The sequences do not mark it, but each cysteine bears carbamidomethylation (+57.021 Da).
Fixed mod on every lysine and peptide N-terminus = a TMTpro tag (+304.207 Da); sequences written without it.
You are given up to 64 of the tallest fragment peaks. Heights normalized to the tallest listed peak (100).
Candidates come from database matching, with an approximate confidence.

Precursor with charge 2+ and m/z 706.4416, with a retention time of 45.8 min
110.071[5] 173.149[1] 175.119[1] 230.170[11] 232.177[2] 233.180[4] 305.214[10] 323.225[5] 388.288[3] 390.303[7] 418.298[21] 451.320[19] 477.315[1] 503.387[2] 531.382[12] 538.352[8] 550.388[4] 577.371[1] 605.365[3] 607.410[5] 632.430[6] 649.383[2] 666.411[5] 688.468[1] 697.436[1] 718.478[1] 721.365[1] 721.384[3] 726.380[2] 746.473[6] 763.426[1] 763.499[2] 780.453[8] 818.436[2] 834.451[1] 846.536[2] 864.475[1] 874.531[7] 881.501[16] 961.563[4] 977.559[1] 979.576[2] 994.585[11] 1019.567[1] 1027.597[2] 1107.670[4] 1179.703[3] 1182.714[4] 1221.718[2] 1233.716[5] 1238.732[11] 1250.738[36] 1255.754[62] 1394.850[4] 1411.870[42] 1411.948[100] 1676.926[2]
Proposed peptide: LITNQSK
Reliability: secure
Elemental formula: C50[13C]14H112N12[15N]4O18 | Theoretical neutral mass: 1410.8692 Da | Error: -0.4 ppm | Matched intensity: 40% | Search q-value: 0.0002 | Observed mass: 1410.869 Da | Stretches of unproven order: none
Ion assignments:
110.071[5](?) 173.149[1](?) 175.119[1](?) 230.170[11](?) 232.177[2](?) 233.180[4](?) 305.214[10](cleaved tag) 323.225[5](?) 388.288[3](?) 390.303[7](a1) 418.298[21](b1) 451.320[19](y1) 477.315[1](?) 503.387[2](a2) 531.382[12](b2) 538.352[8](y2) 550.388[4](?) 577.371[1](?) 605.365[3](?) 607.410[5](?) 632.430[6](b3) 649.383[2](y3-NH3) 666.411[5](y3) 688.468[1](?) 697.436[1](precursor-H2O++) 718.478[1](a4) 721.365[1](?) 721.384[3](?) 726.380[2](?) 746.473[6](b4) 763.426[1](y4-NH3) 763.499[2](?) 780.453[8](y4) 818.436[2](?) 834.451[1](?) 846.536[2](a5) 864.475[1](y5-NH3) 874.531[7](b5) 881.501[16](y5) 961.563[4](b6) 977.559[1](y6-NH3) 979.576[2](?) 994.585[11](y6) 1019.567[1](?) 1027.597[2](?) 1107.670[4](?) 1179.703[3](?) 1182.714[4](?) 1221.718[2](?) 1233.716[5](?) 1238.732[11](?) 1250.738[36](?) 1255.754[62](?) 1394.850[4](?) 1411.870[42](precursor) 1411.948[100](?) 1676.926[2](?)

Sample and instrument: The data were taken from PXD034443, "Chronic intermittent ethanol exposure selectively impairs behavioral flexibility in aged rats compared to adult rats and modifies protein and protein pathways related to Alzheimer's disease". Source organism: Rattus norvegicus. Recorded for this sample: material: hippocampus; time: young adult (8 weeks old at start); tmt mix: ethanol gavage and water gavage rats; fraction: 16. The digest was prepared with trypsin. Measurements were performed with Q Exactive HF as the instrument.